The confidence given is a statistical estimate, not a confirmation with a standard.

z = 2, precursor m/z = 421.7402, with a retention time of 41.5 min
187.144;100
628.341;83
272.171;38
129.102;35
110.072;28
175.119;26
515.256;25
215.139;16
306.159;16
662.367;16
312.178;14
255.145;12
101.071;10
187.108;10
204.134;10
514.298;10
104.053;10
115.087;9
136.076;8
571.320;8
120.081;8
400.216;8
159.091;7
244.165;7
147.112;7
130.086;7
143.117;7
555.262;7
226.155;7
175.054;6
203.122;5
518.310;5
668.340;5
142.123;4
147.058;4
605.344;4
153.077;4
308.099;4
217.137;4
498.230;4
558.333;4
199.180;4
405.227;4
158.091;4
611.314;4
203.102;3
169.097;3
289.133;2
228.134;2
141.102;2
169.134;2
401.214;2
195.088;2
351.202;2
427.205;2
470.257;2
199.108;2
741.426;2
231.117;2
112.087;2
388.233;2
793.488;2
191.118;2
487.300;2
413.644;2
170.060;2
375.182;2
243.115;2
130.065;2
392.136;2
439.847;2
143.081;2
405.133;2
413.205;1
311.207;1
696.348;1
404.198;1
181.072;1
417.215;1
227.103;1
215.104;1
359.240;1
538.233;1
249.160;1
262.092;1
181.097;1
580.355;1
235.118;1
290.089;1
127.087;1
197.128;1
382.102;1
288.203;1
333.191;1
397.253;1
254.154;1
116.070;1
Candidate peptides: {"TIINEPR": "99%"}
Theoretical neutral mass: 841.4658 Da | Precursor mass error: +0.1 ppm | Share of listed intensity explained: 49% | Backbone bonds with an ion: 6 of 6 | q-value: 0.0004 | Residues the ladder does not order: none
Peak labels: 112.087: imm R-NH3, 158.091: y1-NH3, 175.119: y1, 187.144: a2, 197.128: b2-H2O, 199.108: EP-CO internal, 215.139: b2, 227.103: EP internal, 228.134: IN internal, 255.145: y2-NH3, 272.171: y2, 306.159: y5-NH3 2+, 401.214: y3, 470.257: IINE internal, 498.230: y4-NH3, 515.256: y4, 611.314: y5-NH3, 628.341: y5, 741.426: y6

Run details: Enzyme used for proteolysis: trypsin. Acquired on Q Exactive.